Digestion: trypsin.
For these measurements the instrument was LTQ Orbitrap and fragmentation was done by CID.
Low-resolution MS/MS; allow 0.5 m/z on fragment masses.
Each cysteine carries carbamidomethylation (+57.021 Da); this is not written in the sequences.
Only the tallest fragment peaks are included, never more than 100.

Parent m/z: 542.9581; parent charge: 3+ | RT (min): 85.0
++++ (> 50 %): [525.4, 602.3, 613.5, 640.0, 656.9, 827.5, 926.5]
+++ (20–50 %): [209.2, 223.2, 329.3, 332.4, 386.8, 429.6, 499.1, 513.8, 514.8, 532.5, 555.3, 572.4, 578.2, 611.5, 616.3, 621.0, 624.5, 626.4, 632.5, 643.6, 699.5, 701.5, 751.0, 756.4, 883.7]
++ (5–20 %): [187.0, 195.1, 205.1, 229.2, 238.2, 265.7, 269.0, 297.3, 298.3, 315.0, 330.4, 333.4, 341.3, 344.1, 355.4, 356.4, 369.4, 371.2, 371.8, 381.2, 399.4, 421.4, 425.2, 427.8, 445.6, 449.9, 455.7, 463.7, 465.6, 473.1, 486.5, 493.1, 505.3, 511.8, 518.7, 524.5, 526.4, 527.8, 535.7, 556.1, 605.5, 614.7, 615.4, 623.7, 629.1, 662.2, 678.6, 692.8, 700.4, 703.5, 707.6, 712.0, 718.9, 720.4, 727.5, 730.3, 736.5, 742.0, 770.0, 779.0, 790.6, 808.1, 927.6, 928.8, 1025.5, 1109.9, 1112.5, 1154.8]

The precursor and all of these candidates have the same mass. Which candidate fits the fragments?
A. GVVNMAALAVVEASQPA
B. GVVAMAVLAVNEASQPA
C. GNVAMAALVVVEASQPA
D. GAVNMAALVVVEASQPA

Option A, GVVNMAALAVVEASQPA. A count of matched b and y ions gives 12 for A, 6 for B, 10 for C and 10 for D.

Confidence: 99%
Assignments:
y2: 187.0
y6: 602.3
y7: 701.5
b6: 572.4
b8: 756.4
b9: 827.5
b10: 926.5
b11: 1025.5
b12: 1154.8
b12(2+): 578.2
b13(2+): 613.5
b14(2+): 656.9
y3-H2O: 297.3
b3-H2O: 238.2
b10 13C: 927.6